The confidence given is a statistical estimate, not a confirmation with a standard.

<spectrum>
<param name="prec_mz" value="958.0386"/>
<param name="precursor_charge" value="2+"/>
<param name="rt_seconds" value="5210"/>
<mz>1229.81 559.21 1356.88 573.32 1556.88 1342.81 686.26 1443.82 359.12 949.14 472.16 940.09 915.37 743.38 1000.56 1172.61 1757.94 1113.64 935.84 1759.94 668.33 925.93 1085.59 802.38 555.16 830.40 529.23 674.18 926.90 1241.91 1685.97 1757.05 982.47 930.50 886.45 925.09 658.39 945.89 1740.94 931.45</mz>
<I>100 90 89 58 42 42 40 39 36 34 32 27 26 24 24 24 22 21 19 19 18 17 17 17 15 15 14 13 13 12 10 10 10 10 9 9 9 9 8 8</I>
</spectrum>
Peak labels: y(3)+ or b(1)+ at 359.12 | b(2)+ at 472.16 | b(3)-H2O+ at 555.16 | y(5)+ at 559.21 | b(3)+ at 573.32 | a(4)+ at 658.39 | b(4)-H2O+ at 668.33 | y(6)+ at 674.18 | b(4)+ at 686.26 | b(5)+ at 743.38 | y(7)+ at 802.38 | b(6)+ at 830.40 | y(8)+ at 915.37 | precursor-H2O++ at 949.14 | b(7)-H2O+ at 982.47 | b(7)+ at 1000.56 | y(9)+ at 1085.59 | b(8)+ at 1113.64 | y(10)+ at 1172.61 | y(11)+ at 1229.81 | b(9)+ at 1241.91 | y(12)+ at 1342.81 | b(10)+ at 1356.88 | y(13)+ at 1443.82 | y(14)+ at 1556.88 | b(14)+ at 1740.94
Likeliest peptide: (+229.16)-ELTIGSK(+42.01)LQDAEIAR - confident
Mods: a TMT 6/10/11-plex tag on the N-terminus and acetylation on K7
Elemental formula: C80[13C]4H144N21[15N]O28
Theoretical neutral mass: 1914.0625 Da
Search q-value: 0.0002

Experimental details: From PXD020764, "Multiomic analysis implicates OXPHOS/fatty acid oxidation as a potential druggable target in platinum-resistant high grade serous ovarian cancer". Taxonomy: Homo sapiens. Sample conditions: material: cells; health: high grade serous ovarian cancer; extract: acetyl-lysine peptide enrichment (acetylome); multiplexed conditions: cell line pairs (platinum-sensitive and resistant), carboplatin 8 h, 24 h or vehicle, plus bridge channel. The peptides result from digestion with trypsin. Run on Orbitrap Fusion, fragmented with CID. Fragment tolerance: 0.5 m/z.